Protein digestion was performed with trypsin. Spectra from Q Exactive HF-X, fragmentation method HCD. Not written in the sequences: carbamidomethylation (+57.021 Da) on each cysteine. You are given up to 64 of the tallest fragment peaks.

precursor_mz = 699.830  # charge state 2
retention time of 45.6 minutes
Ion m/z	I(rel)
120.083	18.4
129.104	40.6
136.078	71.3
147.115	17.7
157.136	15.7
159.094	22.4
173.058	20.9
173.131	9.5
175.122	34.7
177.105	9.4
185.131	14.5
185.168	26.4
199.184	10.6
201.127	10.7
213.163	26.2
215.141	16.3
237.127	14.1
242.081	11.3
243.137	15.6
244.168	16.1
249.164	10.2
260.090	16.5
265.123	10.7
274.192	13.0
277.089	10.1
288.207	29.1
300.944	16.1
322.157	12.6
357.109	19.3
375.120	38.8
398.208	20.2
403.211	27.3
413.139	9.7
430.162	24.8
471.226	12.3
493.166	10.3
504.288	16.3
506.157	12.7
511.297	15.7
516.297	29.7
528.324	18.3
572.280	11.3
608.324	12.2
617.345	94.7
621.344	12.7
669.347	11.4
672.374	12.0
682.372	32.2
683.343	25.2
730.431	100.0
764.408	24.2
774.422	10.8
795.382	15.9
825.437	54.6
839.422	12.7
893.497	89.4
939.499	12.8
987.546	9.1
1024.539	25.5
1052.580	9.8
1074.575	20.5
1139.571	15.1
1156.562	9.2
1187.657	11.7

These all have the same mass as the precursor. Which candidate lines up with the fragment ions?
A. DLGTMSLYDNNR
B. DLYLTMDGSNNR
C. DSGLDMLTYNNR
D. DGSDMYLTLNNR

Choice D, DGSDMYLTLNNR.

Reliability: 99%
Annotated peaks: 175.122 (y1+), 403.211 (y3+), 516.297 (y4+), 617.345 (y5+), 730.431 (y6+), 893.497 (y7+), 1024.539 (y8+), 1139.571 (y9+), 173.058 (b2+), 260.090 (b3+), 375.120 (b4+), 506.157 (b5+), 242.081 (b3-H2O+), 357.109 (b4-H2O+), 215.141 (int(LT)), 136.078 (imm(Y))